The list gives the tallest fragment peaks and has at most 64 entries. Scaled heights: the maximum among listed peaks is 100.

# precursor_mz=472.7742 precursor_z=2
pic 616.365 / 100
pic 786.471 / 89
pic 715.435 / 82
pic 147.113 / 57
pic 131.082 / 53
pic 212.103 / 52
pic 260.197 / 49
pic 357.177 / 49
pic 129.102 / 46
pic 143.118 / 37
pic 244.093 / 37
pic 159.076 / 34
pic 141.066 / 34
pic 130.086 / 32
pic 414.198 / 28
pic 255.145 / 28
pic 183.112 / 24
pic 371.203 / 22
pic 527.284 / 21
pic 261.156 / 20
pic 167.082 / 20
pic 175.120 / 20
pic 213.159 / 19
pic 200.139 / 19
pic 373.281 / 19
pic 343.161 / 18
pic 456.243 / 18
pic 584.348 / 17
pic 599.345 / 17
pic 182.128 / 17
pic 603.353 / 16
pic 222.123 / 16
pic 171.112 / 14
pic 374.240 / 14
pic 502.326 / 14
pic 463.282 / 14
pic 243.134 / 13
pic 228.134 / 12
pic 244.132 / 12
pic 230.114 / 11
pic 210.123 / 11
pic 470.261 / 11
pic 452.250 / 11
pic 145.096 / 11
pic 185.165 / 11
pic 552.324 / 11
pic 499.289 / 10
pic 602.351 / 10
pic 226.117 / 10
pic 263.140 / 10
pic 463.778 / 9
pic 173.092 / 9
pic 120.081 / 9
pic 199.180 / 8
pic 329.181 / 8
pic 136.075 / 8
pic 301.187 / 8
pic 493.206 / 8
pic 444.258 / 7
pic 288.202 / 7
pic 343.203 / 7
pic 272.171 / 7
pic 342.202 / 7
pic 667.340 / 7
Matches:
#1 GTAVNELIK	high, 99%
Mods: none | Elemental formula: C41H73N11O14 | Precursor mass error: +0.0 ppm | Cleavages seen: 7 of 8 | Observed mass: 943.534 Da | Order taken from the database: G1-T2
Fragment annotation: 129.102 y1-H2O | 130.086 y1-NH3 | 131.082 a2 | 141.066 b2-H2O | 143.118 AV-CO internal | 145.096 TA-CO internal | 147.113 y1 | 159.076 b2 | 171.112 AV internal | 173.092 TA internal | 212.103 b3-H2O | 230.114 b3 | 243.134 EL internal | 244.093 NE internal | 260.197 y2 | 301.187 a4 | 329.181 b4 | 343.161 VNE internal | 357.177 NEL internal | 373.281 y3 | 414.198 AVNE internal | 456.243 VNEL internal | 470.261 NELI internal | 502.326 y4 | 599.345 y5-NH3 | 616.365 y5 | 667.340 b7-H2O | 715.435 y6 | 786.471 y7

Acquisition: Protein cleavage by trypsin. Instrument = Q Exactive HF; fragmentation = HCD.